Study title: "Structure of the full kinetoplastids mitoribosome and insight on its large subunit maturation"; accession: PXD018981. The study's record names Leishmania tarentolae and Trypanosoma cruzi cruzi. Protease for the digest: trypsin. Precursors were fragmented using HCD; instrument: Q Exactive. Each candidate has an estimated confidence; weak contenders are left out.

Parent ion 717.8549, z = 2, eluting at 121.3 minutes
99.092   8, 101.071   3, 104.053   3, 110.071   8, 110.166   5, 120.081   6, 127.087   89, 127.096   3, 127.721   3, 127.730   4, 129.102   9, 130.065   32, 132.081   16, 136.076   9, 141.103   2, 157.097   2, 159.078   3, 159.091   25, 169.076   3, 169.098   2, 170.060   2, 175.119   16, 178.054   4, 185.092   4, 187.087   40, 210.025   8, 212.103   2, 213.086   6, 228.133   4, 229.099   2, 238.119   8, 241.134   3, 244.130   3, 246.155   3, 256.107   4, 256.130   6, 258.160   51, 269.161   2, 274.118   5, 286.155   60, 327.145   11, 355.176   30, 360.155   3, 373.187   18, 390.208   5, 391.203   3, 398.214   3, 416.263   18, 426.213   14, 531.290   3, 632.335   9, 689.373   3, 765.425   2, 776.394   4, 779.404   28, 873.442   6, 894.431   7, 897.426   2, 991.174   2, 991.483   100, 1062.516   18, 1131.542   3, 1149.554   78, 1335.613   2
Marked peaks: Q immonium 101.07 | F immonium 120.08 | internal AP-CO 141.10 | internal SA 159.08 | W immonium 159.09 | internal AP 169.10 | y1 175.12 | internal PD-CO 185.09 | internal PD 213.09 | internal SAP-H2O 238.12 | internal WS-H2O 256.11 | internal SAP 256.13 | a2 258.16 | internal WS 274.12 | b2 286.16 | b3-H2O 355.18 | internal PDF 360.16 | b3 373.19 | y6++ 390.21 | y3 416.26 | b4-H2O 426.21 | y4 531.29 | y5 632.34 | y6 779.40 | y7 894.43 | y8 991.48 | y9 1062.52 | y10-H2O 1131.54 | y10 1149.55
Rank 1: VWSAPDFTDQLR, 99%
Mods: none
Monoisotopic mass: 1433.6939 Da
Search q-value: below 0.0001
From protein: G domain-containing protein (LtaPh_3009700, A0A640KLT9)
Position in protein: 461-472
Order not fixed by the main ion series: V1-W2, Q10-L11